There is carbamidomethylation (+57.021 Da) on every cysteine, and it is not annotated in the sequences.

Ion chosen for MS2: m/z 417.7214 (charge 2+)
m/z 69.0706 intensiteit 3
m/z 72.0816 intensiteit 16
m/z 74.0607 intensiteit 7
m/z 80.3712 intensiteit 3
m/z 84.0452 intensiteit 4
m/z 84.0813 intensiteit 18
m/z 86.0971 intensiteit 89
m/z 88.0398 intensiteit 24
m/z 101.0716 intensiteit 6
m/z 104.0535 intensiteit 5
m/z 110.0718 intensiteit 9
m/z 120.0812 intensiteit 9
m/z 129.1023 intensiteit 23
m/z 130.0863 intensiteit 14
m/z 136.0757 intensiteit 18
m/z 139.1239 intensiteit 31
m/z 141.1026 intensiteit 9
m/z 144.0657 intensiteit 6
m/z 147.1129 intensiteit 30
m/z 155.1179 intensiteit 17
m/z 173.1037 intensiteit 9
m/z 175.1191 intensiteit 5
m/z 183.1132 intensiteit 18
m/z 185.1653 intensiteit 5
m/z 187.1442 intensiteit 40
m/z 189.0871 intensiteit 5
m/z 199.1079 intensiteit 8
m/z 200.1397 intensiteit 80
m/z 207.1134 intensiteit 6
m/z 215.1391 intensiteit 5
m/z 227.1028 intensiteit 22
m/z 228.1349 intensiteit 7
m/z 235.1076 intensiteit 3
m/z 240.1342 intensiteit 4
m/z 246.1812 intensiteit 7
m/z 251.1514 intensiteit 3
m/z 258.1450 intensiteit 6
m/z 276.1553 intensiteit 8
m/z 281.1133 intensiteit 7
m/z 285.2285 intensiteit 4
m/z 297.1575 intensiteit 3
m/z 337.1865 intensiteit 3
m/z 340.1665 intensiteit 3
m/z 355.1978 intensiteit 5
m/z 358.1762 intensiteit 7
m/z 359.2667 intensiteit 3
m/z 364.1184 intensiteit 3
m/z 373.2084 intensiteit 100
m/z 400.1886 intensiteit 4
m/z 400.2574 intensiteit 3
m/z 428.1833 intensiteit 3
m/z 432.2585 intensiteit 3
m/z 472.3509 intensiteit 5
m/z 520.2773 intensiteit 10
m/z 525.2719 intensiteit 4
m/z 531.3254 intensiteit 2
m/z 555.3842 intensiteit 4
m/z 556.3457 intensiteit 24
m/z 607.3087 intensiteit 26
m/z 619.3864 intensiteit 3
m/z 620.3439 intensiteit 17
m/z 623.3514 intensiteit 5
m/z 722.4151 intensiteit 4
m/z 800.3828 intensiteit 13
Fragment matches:
147.1129 → y1 +K
276.1553 → y2 +E
373.2084 → y3 +P
520.2773 → y4 +F
607.3087 → y5 +S
228.1349 → b2 +NI
129.1023 → y1-18
130.0863 → y1-17
258.1450 → y2-18
355.1978 → y3-18
297.1575 → b3-18
200.1397 → a2
199.1079 → internal-PE-28
207.1134 → internal-SF-28
227.1028 → internal-PE
235.1076 → internal-SF
84.0452 → imm. E-18
84.0813 → imm. K-17
86.0971 → imm. L/I
120.0812 → imm. F
Sequences that fit: {"NISFPEK": "98%"}
Modified residues: none | Formula: C38H59N9O12 | Theoretical neutral mass: 833.4283 Da | Matched intensity: 55% | Backbone bonds with an ion: 5 of 6 | Neutral mass: 833.428 Da | Order not fixed by the main ion series: N1-I2

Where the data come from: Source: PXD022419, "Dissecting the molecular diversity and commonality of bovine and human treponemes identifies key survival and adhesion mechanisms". Conditions of this sample: organism: Treponema phagedenis; material: cell pellet. Protease used: trypsin. Acquired on Q Exactive.